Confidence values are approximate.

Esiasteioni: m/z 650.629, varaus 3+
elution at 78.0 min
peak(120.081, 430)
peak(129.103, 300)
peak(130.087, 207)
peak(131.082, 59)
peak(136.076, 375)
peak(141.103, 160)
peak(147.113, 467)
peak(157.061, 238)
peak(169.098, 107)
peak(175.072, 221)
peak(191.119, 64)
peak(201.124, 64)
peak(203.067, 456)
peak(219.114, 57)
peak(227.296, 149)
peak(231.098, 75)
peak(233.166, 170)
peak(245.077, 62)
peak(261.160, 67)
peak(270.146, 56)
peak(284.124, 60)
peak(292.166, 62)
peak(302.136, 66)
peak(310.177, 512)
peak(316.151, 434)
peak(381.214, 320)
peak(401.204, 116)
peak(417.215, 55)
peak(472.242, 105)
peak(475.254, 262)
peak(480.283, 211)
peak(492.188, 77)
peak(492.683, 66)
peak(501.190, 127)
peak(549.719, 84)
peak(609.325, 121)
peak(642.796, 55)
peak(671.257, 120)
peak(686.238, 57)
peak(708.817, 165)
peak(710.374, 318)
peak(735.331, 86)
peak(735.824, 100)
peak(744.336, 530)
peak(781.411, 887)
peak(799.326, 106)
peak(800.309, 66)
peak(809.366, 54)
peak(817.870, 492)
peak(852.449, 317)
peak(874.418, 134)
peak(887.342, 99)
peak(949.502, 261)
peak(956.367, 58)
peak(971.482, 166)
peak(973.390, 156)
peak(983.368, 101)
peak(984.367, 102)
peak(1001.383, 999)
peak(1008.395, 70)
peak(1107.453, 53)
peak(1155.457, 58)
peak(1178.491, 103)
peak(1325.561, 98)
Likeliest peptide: SDLFADESNPAATEVAYK with a sodium ion in place of a proton (+21.982 Da); the site is not settled, 0.90
Fragment ions:
ion	m/z
Imm-F	120.08
y1-H2O	129.10
y1-NH3	130.09
Imm-Y	136.08
internal PA-CO	141.10
y1	147.11
internal PA	169.10
a2	175.07
internal FA-CO	191.12
b2	203.07
internal FA	219.11
internal TE	231.10
internal LF-CO	233.17
internal LF	261.16
internal ATE-H2O	284.12
y2-H2O	292.17
internal ATE	302.14
y2	310.18
b3	316.15
y3	381.21
internal ATEV	401.20
y9++	475.25
y4	480.28
y5	609.33
y13++	708.82
y6	710.37
y14-H2O++	735.33
y14-NH3++	735.82
y14++	744.34
y7	781.41
b7	800.31
y15-NH3++	809.37
y15++	817.87
y8	852.45
y16++	874.42
b8	887.34
y9	949.50
a9	973.39
b9-H2O	983.37
b9-NH3	984.37
b9	1001.38

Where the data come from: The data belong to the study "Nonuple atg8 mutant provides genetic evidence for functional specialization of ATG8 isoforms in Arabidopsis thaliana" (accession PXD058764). This one is from Arabidopsis thaliana. Sample conditions: strain: Col-0; material: seedlings, 7-day-old; extract: streptavidin pull-down of biotinylated proteins, on-bead trypsin digest. Proteins were digested with trypsin. Mass spectrometer: Orbitrap Exploris 480. Fragmentation method: HCD.